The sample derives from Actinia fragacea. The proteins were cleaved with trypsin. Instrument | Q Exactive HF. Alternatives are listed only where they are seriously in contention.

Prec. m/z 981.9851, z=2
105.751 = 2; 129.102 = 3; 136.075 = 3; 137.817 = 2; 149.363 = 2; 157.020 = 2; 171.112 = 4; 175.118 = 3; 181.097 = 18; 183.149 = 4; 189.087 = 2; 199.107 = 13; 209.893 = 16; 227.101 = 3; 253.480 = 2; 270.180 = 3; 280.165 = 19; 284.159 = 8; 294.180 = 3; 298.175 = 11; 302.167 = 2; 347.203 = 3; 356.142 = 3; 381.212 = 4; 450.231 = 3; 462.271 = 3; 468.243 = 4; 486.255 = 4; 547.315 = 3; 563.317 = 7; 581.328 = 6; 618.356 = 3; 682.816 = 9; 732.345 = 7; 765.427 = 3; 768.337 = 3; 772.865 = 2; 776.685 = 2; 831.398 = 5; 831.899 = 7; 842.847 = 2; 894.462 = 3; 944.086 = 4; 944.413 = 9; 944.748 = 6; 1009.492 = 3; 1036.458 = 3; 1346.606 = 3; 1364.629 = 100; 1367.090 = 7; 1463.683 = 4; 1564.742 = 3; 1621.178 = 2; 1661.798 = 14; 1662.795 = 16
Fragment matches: 175.118 -> y1 +R, 347.203 -> y3 +AT, 547.315 -> y5 +SL, 618.356 -> y6 +A, 765.427 -> y7 +F, 894.462 -> y8 +E, 1009.492 -> y9 +D, 1364.629 -> y12 +PEE, 682.816 -> y12^2+, 1463.683 -> y13 +V, 732.345 -> y13^2+, 1564.742 -> y14 +T, 1661.798 -> y15 +P, 831.398 -> y15^2+, 189.087 -> b2 +TS, 302.167 -> b3 +I, 1346.606 -> y12-H2O, 284.159 -> b3-H2O, 381.212 -> b4-H2O, 581.328 -> b6-H2O, 171.112 -> int(PT-CO), 181.097 -> int(PT-H2O), 199.107 -> int(PT), 227.101 -> int(PE), 280.165 -> int(SIP-H2O), 298.175 -> int(SIP), 356.142 -> int(PEE), 831.899 -> y15^2+ isotope, 1662.795 -> y15 isotope
Peptide: TSIPTVPEEDEFASLATR (prob. 99%)
Mods: none
Explained intensity: 73%
Cleavages seen: 12 of 17
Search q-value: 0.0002
Neutral mass: 1961.956 Da
Residues the ladder does not order: T1-S2, P7-E9, S14-L15, A16-T17